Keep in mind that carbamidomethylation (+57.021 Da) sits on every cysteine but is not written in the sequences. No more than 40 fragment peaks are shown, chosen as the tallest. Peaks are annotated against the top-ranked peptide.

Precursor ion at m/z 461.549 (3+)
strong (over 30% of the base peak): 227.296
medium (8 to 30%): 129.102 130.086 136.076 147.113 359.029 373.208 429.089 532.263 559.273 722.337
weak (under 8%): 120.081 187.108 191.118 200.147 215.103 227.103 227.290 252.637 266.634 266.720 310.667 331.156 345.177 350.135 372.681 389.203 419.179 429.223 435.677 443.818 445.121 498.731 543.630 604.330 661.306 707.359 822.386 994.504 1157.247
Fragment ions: 147.113 = y1, 373.208 = y3, 187.108 = y3(2+), 559.273 = y5, 722.337 = y6, 419.179 = b4, 532.263 = b5, 266.634 = b5(2+), 661.306 = b6, 331.156 = b6(2+), 129.102 = y1-H2O, 130.086 = y1-NH3, 350.135 = int(YAD), 136.076 = Y immonium
Rank 1: HHSGLEYADPEK
Reliability: 99%
Modified residues: none; Chemical formula: C60H87N17O21; Calculated monoisotopic mass: 1381.6262 Da; Matched intensity: 34%; Cleavages seen: 6 of 11; Species: Homo sapiens; Observed mass: 1381.625 Da; Termini: one end was not made by the enzyme; Residues the ladder does not order: H1-G4, A8-D9, P10-E11

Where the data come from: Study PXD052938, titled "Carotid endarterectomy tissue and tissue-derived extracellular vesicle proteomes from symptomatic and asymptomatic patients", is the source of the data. The sample was taken from Homo sapiens. Digestion of the proteins employed trypsin. Acquisition details: instrument Orbitrap Exploris 480, fragmentation HCD.